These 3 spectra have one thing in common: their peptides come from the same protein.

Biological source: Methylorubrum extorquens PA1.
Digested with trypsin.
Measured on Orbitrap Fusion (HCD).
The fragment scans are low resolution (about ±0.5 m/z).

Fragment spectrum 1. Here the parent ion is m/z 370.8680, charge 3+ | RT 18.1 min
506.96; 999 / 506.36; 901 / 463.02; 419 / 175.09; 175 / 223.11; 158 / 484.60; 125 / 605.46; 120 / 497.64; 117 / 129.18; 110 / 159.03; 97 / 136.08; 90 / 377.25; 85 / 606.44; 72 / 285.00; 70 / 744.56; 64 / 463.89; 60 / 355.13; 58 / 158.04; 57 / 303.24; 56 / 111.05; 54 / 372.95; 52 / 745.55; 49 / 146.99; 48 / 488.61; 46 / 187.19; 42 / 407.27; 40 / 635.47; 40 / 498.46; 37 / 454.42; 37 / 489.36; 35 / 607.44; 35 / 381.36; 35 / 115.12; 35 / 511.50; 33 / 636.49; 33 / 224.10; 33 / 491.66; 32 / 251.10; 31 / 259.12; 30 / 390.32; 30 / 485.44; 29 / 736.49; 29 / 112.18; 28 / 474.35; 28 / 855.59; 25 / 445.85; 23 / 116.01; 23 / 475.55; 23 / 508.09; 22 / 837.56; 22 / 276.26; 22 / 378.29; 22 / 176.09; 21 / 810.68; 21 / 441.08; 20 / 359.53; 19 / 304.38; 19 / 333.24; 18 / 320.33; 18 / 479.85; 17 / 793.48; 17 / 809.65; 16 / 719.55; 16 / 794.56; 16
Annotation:
  175.09 y(1) +R
  276.26 y(2) +T
  377.25 y(3) +T
  381.36 y(6)(2+) +RVE
  463.02 y(7)(2+) +Y
  187.19 b(2) +VS
  497.64 y(8)-18(2+) or y(8)-17(2+)
  605.46 b(5) or y(5)
  136.08 Imm-Y
  378.29 y(3) M+1
Peptide call: VSYRVETTR - very strong

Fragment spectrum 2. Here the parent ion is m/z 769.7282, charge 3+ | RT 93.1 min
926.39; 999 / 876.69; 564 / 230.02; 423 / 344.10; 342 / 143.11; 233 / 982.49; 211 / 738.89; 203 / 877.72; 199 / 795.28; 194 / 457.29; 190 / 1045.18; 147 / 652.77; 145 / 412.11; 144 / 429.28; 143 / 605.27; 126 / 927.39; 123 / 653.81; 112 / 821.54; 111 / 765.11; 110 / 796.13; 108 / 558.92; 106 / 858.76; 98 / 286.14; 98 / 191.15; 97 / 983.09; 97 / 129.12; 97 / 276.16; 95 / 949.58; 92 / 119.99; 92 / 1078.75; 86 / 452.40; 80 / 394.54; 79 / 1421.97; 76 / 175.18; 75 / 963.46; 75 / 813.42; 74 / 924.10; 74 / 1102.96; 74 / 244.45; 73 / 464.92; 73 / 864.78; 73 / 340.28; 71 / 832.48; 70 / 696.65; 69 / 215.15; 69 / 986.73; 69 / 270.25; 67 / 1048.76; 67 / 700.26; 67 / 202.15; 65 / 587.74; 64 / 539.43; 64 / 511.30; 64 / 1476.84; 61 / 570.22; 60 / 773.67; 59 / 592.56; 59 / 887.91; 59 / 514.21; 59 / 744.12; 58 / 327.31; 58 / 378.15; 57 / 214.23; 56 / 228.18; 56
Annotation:
  175.18 y(1) +R
  605.27 y(5)
  821.54 y(7) +SE
  949.58 y(8) +K
  539.43 y(9)(2+) +Q
  652.77 y(11)(2+) +LI
  795.28 y(14)(2+) +IGD
  876.69 y(15)(2+) +Y
  926.39 y(16)(2+) +V
  982.49 y(17)(2+) +I
  230.02 b(2) +ND
  344.10 b(3) +N
  457.29 b(4) +I
  832.48 b(7) +VYI
  744.12 b(13)(2+)
  270.25 y(2)-18
  202.15 a(2)
  429.28 a(4) or y(11)-18(3+)
Peptide call: NDNIVYIGDLIQKSEGEMLR - very strong

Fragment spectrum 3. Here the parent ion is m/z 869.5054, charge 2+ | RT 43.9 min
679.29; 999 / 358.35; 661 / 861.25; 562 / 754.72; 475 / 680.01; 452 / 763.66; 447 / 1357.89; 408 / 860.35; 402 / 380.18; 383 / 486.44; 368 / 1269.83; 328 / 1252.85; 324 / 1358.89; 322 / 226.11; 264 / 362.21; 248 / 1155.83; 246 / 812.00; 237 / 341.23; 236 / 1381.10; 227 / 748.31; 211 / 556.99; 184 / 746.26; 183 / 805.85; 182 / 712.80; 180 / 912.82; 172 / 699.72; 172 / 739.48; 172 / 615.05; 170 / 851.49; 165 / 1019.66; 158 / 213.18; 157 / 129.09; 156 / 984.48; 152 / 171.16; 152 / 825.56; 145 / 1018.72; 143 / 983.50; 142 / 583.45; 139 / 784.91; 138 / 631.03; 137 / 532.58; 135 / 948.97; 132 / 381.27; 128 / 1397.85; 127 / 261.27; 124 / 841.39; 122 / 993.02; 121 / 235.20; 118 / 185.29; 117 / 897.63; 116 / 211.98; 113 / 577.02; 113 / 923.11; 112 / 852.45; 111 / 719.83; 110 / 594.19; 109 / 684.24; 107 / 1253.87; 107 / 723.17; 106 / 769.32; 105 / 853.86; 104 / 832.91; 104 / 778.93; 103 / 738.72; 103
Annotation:
  261.27 y(2) +NK
  358.35 y(3) +P
  486.44 y(4) +K
  1155.83 y(9)
  1269.83 y(10) +N
  1397.85 y(11) +K
  699.72 y(11)(2+)
  763.66 y(12)(2+) +Q
  213.18 b(2) +VI
  583.45 b(5) +QKN
  897.63 b(7) +WQ
  1252.85 b(10) +ELI
  754.72 y(12)-18(2+)
  185.29 a(2)
  341.23 b(3) or y(3)-17
  860.35 parent-18(2+)
  1253.87 b(10) M+1
Peptide call: VIQKNWQELIKPNK - very strong

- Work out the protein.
  DNA-directed RNA polymerase subunit alpha (rpoA, B7L0S5).

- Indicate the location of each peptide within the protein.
  VIQKNWQELIKPNK (2-15), VSYRVETTR (183-191), NDNIVYIGDLIQKSEGEMLR (274-293).

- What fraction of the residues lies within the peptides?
  A total of 43 of 339 residues (13%).